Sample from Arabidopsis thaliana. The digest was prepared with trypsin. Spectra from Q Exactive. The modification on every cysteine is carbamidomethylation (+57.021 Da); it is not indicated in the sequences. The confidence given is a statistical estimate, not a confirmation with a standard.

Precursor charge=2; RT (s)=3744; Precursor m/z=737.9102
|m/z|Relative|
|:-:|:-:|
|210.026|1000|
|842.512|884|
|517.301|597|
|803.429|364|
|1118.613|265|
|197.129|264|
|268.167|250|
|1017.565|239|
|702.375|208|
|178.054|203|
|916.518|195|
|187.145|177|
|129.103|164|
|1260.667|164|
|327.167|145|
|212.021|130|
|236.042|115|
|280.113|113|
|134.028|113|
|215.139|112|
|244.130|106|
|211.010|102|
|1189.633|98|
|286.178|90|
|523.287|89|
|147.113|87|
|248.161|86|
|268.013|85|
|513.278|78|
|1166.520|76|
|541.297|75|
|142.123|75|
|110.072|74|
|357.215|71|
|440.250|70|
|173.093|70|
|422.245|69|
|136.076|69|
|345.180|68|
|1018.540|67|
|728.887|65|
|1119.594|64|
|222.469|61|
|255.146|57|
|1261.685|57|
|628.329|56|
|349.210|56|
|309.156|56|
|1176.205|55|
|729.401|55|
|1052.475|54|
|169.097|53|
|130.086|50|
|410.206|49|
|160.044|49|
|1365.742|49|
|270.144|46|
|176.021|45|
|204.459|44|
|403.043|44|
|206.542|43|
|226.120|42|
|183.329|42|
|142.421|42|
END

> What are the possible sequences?
1. ITAATTLTGQPATTK - very strong, 99%

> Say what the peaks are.
147.113: y1+ | 248.161: y2+ | 349.210: y3+ | 517.301: y5+ | 702.375: y7+ | 803.429: y8+ | 916.518: y9+ | 1017.565: y10+ | 1118.613: y11+ | 1189.633: y12+ | 1260.667: y13+ | 215.139: b2+ | 286.178: b3+ | 357.215: b4+ | 129.103: y1-H2O+ | 130.086: y1-NH3+ | 628.329: y6-NH3+ | 197.129: b2-H2O+ | 268.167: b3-H2O+ | 440.250: b5-H2O+ | 541.297: b6-H2O+ | 187.145: a2+ | 729.401: parent-NH3++ | 169.097: internal PA | 173.093: internal TA | 226.120: internal QP | 244.130: internal TAA | 270.144: internal PAT | 345.180: internal TAAT

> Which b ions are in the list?
b2, b3 and b4.